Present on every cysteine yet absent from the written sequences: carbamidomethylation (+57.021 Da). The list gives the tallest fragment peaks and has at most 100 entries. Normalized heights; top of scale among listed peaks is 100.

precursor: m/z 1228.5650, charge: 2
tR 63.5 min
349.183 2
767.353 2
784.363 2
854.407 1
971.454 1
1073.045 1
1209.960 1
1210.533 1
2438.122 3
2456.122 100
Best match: LTSGYNFAESQSSLGFTSETSSR
Estimated confidence: 0.60
Alternatives: other (confidence 0.40)
Fragment assignments: {"y3": 349.183, "y7": 767.353, "b8": 854.407, "y9": 971.454, "precursor": 2456.122}

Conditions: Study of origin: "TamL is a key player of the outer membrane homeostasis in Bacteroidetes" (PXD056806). Sample origin: Flavobacterium johnsoniae. Experimental condition: medium: CYE medium. Protease for the digest: trypsin. The instrument used was timsTOF Pro.